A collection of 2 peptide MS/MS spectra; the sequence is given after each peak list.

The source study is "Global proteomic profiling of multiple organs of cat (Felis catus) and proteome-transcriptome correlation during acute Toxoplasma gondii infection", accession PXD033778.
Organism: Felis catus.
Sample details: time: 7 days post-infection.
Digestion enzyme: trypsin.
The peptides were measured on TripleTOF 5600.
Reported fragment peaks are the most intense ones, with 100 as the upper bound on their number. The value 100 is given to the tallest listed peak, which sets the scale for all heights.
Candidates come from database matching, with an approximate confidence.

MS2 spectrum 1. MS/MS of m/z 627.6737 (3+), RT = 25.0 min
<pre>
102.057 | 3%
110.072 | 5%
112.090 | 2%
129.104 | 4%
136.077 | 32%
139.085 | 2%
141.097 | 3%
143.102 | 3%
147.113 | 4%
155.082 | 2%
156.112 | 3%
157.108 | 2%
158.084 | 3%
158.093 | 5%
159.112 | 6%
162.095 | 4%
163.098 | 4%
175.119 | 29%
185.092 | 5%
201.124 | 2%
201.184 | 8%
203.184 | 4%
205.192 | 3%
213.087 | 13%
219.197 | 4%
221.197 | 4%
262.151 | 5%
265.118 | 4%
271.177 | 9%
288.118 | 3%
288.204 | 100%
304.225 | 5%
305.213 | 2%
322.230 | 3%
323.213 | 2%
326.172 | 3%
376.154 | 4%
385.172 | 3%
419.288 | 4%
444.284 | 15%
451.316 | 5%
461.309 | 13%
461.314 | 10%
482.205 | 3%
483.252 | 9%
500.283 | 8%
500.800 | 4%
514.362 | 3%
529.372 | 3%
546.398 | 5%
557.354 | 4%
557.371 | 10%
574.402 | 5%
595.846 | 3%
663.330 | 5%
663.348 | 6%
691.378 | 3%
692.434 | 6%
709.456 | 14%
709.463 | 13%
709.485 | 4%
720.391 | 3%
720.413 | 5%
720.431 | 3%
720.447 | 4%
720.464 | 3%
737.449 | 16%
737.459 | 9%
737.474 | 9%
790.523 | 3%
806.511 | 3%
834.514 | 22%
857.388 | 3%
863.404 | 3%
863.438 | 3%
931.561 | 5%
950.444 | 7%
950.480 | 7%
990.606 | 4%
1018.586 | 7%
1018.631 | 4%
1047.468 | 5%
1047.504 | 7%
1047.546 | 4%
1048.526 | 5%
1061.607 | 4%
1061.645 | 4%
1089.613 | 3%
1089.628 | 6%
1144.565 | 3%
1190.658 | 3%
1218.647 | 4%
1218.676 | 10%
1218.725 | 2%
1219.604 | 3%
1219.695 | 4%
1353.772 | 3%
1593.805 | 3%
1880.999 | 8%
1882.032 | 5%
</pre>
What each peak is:
175.119 → y1
288.204 → y2
500.283 → y4
663.348 → y5
863.438 → y7
950.444 → y8
1047.504 → y9
1144.565 → y10
461.314 → b1
574.402 → b2
737.459 → b3
834.514 → b4
931.561 → b5
1018.586 → b6
1089.628 → b7
1218.676 → b8
691.378 → b9++
1593.805 → b11
157.108 → y1-H2O
158.093 → y1-NH3
271.177 → y2-NH3
483.252 → y4-NH3
557.371 → b2-NH3
720.431 → b3-NH3
500.800 → b6-H2O++
546.398 → a2
709.463 → a3
990.606 → a6
1061.645 → a7
185.092 → internal-PS
213.087 → internal-PD
288.118 → internal-SAE
326.172 → internal-PDL
385.172 → internal-PSAE
136.077 → imm(Y)
305.213 → intact tag
Top candidate: [+304.2054]-RLYPPSAEYPDLR
Assignment confidence: confident
Order not fixed by the main ion series: P10-D11

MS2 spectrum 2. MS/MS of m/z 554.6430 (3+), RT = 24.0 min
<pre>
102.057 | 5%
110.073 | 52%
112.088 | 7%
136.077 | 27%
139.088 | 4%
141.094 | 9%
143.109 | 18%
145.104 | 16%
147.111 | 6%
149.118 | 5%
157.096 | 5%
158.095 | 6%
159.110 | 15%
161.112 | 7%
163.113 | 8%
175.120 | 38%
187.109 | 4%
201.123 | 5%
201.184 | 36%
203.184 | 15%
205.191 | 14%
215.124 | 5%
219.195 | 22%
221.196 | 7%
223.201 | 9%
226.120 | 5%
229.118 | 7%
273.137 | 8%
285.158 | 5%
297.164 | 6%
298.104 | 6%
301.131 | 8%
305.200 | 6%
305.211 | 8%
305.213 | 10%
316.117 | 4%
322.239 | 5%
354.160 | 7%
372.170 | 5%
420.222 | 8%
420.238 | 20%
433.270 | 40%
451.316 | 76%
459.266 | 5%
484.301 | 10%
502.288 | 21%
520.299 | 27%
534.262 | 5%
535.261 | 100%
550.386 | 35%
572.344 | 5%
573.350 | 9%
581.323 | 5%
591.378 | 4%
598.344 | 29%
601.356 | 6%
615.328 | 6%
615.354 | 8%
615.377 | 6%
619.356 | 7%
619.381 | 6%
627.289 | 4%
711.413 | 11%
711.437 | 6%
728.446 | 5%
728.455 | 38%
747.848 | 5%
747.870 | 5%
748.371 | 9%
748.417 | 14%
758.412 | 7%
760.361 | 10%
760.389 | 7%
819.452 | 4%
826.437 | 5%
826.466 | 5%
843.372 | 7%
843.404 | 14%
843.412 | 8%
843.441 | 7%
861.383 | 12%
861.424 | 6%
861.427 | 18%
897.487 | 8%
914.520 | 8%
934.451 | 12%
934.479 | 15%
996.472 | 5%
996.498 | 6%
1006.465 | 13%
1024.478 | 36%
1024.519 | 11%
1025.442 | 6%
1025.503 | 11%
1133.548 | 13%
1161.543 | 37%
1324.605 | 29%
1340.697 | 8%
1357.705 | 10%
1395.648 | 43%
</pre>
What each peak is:
175.120 → y1
615.377 → y5
728.455 → y6
914.520 → y8
615.328 → y11++
433.270 → b1
520.299 → b2
619.381 → b3
748.417 → b4
819.452 → b5
934.479 → b6
158.095 → y1-NH3
484.301 → y4-NH3
598.344 → y5-NH3
711.437 → y6-NH3
826.466 → y7-NH3
897.487 → y8-NH3
502.288 → b2-H2O
601.356 → b3-H2O
591.378 → a3
285.158 → internal-ING
298.104 → internal-EAD-H2O
316.117 → internal-EAD
102.057 → imm(E)
112.088 → imm(R-NH3)
305.213 → intact tag
Top candidate: [+304.2054]-QSVEADINGLRR
Assignment confidence: confident
Order not fixed by the main ion series: N8-R11